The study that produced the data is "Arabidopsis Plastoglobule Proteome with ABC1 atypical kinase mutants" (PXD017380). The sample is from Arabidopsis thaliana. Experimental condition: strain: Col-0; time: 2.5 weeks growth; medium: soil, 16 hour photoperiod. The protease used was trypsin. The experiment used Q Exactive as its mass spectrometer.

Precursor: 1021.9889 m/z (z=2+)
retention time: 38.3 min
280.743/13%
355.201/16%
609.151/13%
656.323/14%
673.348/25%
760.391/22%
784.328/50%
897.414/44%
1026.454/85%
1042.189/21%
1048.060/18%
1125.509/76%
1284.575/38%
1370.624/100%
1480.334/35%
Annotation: 355.201 -> int(SPLG) | 656.323 -> y7-17 | 673.348 -> y7 | 760.391 -> y8 | 784.328 -> b6 | 897.414 -> b7 | 1026.454 -> b8 | 1125.509 -> b9 | 1370.624 -> b12
Peptide call: RYDSFDIEVGTSPLGSSVN
P(correct): 90%
Other possibilities: none
Modified residues: none
Elemental formula: C88H135N23O33
Precursor mass error: +1.9 ppm
Explained intensity: 76%
Cleavages seen: 6 of 18
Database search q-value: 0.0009
Measured neutral mass: 2041.963 Da